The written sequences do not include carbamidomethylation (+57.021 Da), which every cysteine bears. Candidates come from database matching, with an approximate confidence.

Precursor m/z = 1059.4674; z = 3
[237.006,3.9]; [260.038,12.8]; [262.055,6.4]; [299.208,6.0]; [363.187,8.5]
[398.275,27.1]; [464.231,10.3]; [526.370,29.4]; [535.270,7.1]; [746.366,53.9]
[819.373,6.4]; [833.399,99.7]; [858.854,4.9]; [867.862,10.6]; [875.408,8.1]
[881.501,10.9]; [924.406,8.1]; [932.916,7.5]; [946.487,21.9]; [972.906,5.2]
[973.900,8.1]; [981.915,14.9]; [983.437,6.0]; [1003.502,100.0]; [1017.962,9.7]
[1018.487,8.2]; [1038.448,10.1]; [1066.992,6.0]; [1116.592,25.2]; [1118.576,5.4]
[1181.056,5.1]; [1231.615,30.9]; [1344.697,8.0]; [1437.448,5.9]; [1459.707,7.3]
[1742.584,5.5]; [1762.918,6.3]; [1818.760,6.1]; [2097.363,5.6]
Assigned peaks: 363.187 is y_3+ +SEK, 464.231 is y_4+ +T, 535.270 is y_5+ +A, 746.366 is y_7+ +PN, 833.399 is y_8+ +S, 946.487 is y_9+ +I, 1003.502 is y_10+ +G, 1116.592 is y_11+ +L, 1231.615 is y_12+ +D, 1344.697 is y_13+ +L, 299.208 is b_3+ +KGI, 398.275 is b_4+ +V, 526.370 is b_5+ +K, 881.501 is b_8+ +PEE, 867.862 is b_15-H3PO4++, 924.406 is b_16-H3PO4++, 981.915 is b_17-H3PO4++, 1038.448 is b_18-H3PO4++
Sequence: KGIVKPEES(+79.97)ET(+79.97)DEDDLDLGISPNATSEK
Match confidence: 99%
Alternatives: none
Mods: phosphorylation on S9 and phosphorylation on T11; Calculated mass: 3175.3735 Da; Precursor error: +2.2 ppm; Backbone bonds with an ion: 14 of 27; Organism: Arabidopsis thaliana; Neutral mass: 3175.380 Da

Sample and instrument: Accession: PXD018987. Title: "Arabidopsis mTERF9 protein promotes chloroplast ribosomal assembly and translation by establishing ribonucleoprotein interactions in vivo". In terms of species, the sample is from Arabidopsis thaliana. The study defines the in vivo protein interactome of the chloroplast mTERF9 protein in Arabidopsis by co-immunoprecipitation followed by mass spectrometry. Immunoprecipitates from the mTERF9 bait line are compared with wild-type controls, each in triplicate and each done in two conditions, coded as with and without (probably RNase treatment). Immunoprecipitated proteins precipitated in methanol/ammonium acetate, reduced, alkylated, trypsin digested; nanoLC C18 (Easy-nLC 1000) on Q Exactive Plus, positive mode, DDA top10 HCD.